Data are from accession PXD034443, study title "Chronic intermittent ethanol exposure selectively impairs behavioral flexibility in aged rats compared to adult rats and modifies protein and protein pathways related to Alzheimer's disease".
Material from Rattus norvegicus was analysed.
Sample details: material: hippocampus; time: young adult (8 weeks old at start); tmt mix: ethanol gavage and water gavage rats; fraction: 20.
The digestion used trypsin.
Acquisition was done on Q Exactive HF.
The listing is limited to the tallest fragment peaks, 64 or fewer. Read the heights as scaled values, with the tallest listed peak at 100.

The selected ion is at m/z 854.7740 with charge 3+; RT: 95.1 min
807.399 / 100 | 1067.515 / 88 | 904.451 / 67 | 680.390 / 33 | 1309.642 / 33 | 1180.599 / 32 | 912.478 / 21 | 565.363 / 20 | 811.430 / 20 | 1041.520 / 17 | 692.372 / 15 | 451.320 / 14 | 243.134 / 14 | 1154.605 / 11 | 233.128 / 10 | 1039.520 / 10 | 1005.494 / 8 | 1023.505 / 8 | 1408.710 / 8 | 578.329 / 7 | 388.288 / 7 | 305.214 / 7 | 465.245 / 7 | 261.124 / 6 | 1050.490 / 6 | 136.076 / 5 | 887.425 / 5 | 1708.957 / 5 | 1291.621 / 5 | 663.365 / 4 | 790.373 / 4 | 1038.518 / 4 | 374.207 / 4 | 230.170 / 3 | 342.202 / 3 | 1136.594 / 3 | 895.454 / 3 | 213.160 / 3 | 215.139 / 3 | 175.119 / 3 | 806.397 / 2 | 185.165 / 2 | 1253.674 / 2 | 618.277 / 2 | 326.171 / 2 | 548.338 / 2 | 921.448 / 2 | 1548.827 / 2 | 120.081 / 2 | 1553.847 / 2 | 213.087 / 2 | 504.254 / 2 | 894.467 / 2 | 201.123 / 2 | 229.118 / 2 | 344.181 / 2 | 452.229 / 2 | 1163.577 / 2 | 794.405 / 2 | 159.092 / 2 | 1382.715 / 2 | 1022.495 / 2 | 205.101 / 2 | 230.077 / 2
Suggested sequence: (tmtpro)-C(cam)INDPYLEVLETMDNK(tmtpro) (0.99)
Chemical formula: C99[13C]14H182N22[15N]4O36S2
Calculated mass: 2561.3003 Da
Mass error: -0.0 ppm
Cleavages seen: 15 of 15
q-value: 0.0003
Protein: Chloride channel protein (Clcn6, A6IU39)
Taxon: Rattus norvegicus
Precursor neutral mass: 2561.300 Da
Residues whose order the peaks leave open: none
What each peak is: {"807.399": "b4", "1067.515": "b6", "904.451": "b5", "680.390": "y3", "1309.642": "b8", "1180.599": "b7", "912.478": "y5", "565.363": "y2", "811.430": "y4", "1041.520": "y6", "692.372": "b3", "451.320": "y1", "243.134": "int LE", "1154.605": "y7", "233.128": "int PY-CO", "1039.520": "a6", "1023.505": "y6-H2O", "1408.710": "b9", "578.329": "b2", "305.214": "whole tag", "465.245": "b1", "261.124": "int PY", "1050.490": "b6-NH3", "136.076": "immonium Y", "887.425": "b5-NH3", "1291.621": "b8-H2O", "663.365": "y3-NH3", "790.373": "b4-NH3", "374.207": "int PYL", "342.202": "int LEV", "1136.594": "y7-H2O", "895.454": "y5-NH3", "213.160": "int VL", "215.139": "int LE-CO", "185.165": "int VL-CO", "1253.674": "y8", "326.171": "int LET-H2O", "548.338": "y2-NH3", "213.087": "int DP", "894.467": "y5-H2O", "201.123": "int EV-CO", "229.118": "int EV", "344.181": "int LET", "1163.577": "b7-NH3", "794.405": "y4-NH3", "1382.715": "y9", "230.077": "int ND"}